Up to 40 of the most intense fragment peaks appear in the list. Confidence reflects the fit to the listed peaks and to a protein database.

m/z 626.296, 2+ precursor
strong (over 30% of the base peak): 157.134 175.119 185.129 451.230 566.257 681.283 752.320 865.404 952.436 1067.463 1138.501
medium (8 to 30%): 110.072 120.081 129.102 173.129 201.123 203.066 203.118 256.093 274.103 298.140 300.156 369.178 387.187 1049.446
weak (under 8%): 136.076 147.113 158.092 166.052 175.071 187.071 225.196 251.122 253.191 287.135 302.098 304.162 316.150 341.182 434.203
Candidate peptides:
  LADSLADDFER [99%]
Modifications: none
Chemical formula: C53H82N14O21
Theoretical neutral mass: 1250.5779 Da
Intensity explained: 90%
Backbone bonds with an ion: 10 of 10
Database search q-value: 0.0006
Residues the ladder does not order: none
Fragment ions:
  175.12 y1
  304.16 y2
  451.23 y3
  566.26 y4
  681.28 y5
  752.32 y6
  865.40 y7
  952.44 y8
  1067.46 y9
  1138.50 y10
  185.13 b2
  300.16 b3
  387.19 b4
  158.09 y1-NH3
  287.14 y2-NH3
  434.20 y3-NH3
  1049.45 y9-H2O
  369.18 b4-H2O
  157.13 a2
  173.13 internal SL-CO
  175.07 internal DS-CO
  187.07 internal AD
  201.12 internal SL
  203.07 internal DS
  256.09 internal ADS-H2O
  274.10 internal ADS
  298.14 internal DSL-H2O
  302.10 internal ADD
  316.15 internal DSL
  120.08 Imm-F

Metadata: The study covers Spodoptera frugiperda and Trichoplusia ni. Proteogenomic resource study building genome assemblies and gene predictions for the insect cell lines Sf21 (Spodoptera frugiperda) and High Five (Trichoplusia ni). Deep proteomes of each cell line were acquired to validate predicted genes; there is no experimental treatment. Conditions of this sample: strain: Sf21; material: cells; extract: tryptic peptides, high pH reversed-phase prefractionated; method: MaxQuant Andromeda peak list, HCD FTMS. Digestion enzyme: trypsin. The peak lists were processed by MaxQuant, which moves fragments of known charge to their 1+ m/z.